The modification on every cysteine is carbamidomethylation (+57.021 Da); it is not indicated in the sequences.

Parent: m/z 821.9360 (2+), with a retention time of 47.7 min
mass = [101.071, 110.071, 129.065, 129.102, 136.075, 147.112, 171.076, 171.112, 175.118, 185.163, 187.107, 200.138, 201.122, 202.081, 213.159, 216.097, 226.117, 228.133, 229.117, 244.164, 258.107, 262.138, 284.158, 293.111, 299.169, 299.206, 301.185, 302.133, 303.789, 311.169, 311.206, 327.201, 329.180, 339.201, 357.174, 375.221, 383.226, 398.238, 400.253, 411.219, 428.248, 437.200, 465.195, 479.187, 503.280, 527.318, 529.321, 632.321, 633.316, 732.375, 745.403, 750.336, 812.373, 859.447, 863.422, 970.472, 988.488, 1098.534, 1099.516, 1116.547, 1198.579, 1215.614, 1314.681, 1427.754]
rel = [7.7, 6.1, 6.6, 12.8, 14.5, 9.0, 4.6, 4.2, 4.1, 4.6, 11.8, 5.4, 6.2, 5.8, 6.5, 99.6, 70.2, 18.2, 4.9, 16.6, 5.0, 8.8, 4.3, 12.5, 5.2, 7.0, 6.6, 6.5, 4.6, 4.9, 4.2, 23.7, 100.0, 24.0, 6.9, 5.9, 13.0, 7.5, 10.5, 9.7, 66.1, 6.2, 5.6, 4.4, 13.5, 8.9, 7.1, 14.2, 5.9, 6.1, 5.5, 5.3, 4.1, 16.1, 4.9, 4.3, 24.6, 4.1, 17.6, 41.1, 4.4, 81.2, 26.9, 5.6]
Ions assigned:
| m/z | ion |
|---|---|
| 147.112 | y1 |
| 262.138 | y2 |
| 375.221 | y3 |
| 503.280 | y4 |
| 632.321 | y5 |
| 745.403 | y6 |
| 859.447 | y7 |
| 988.488 | y8 |
| 1116.547 | y9 |
| 1215.614 | y10 |
| 1314.681 | y11 |
| 1427.754 | y12 |
| 216.097 | b2 |
| 329.180 | b3 |
| 428.248 | b4 |
| 527.318 | b5 |
| 129.102 | y1-H2O |
| 970.472 | y8-H2O |
| 1098.534 | y9-H2O |
| 1099.516 | y9-NH3 |
| 1198.579 | y10-NH3 |
| 311.169 | b3-H2O |
| 411.219 | b4-NH3 |
| 301.185 | a3 |
| 400.253 | a4 |
| 185.163 | LV-CO internal |
| 200.138 | NL-CO internal |
| 201.122 | LD-CO internal |
| 213.159 | LV internal |
| 228.133 | NL internal |
| 229.117 | LD internal |
| 258.107 | QE internal |
| 327.201 | NLV internal |
| 357.174 | VQE internal |
| 101.071 | immonium Q |
Putative IDs:
  TNLVVQENIEQLDK - 99%
Elemental formula: C70H119N19O26
Calculated monoisotopic mass: 1641.8574 Da
Precursor mass error: +0.0 ppm
Matched intensity: 71%
Measured neutral mass: 1641.857 Da
Termini: one end was not made by the enzyme
Order not shown by the fragments: T1-N2

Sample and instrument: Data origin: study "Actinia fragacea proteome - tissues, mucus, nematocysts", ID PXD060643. Species sampled: Actinia fragacea. Digestion was done with trypsin. Tandem mass spectra were obtained on Q Exactive HF by means of HCD fragmentation.